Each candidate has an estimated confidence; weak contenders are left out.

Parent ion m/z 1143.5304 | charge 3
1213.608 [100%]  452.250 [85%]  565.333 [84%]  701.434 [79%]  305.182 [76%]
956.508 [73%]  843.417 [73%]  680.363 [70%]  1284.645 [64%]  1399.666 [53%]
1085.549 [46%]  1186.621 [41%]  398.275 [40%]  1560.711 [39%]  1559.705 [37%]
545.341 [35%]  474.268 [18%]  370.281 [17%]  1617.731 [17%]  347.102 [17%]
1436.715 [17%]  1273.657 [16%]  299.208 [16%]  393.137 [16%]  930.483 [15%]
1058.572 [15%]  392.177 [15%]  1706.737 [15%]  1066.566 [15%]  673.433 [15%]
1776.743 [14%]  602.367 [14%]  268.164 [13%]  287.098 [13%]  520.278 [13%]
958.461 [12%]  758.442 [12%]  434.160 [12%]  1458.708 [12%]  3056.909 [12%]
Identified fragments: 305.182 [y3] | 452.250 [y4] | 565.333 [y5] | 680.363 [y6] | 843.417 [y7] | 956.508 [y8] | 1085.549 [y9] | 1213.608 [y11] | 1284.645 [y12] | 1399.666 [y13] | 1559.705 [y14] | 299.208 [b3] | 398.275 [b4] | 545.341 [b5] | 602.367 [b6] | 701.434 [b7] | 1186.621 [b11] | 1273.657 [b12] | 1436.715 [b13] | 370.281 [a4] | 287.098 [int. GDN] | 347.102 [int. C(+57.02)DA] | 1560.711 [y14 M+1]
Candidate peptides:
1. KVAVFGVGD(+57.02)QQSYGDNFC(+57.02)DAAGELYDLFSAK [leaning]
Measured neutral mass: 3427.569 Da

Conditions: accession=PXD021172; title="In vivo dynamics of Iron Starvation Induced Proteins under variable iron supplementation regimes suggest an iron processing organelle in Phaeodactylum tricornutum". The origin of the sample is Phaeodactylum tricornutum. Experimental condition: material: cells. The peptides result from digestion with trypsin. Spectra from Q Exactive Plus.